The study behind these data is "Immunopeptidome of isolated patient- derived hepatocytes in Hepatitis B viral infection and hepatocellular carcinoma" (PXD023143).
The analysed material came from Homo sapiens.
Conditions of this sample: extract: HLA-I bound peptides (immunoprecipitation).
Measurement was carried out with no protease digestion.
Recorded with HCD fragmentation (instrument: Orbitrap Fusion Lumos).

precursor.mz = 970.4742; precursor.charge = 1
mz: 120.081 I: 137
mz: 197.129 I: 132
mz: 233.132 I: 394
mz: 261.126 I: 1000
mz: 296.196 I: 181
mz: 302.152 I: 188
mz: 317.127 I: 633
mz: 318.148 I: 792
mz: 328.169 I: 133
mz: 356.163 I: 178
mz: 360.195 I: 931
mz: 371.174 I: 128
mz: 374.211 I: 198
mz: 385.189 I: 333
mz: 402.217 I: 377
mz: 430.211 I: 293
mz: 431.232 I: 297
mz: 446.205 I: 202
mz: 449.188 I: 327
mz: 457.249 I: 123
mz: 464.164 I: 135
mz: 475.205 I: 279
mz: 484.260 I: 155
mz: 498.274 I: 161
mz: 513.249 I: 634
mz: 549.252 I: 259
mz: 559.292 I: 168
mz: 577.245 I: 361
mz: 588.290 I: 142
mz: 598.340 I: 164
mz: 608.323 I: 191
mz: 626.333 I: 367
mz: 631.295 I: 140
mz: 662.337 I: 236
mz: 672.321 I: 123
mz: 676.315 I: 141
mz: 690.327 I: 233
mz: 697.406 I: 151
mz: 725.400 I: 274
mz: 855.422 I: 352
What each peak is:
mz,ion
317.127,b(4)
430.211,b(5) +I
577.245,b(6) +M(ox)
690.327,b(7) +L
513.249,b(6)-64
626.333,b(7)-64
672.321,b(7)-18
725.400,b(8)-64
402.217,a(5)
549.252,a(6)
662.337,a(7)
Top candidate: GAMGIM(ox)LVY, probability 90%
PTMs: oxidation on M6
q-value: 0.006
Stretches of unproven order: G1-G4, V8-Y9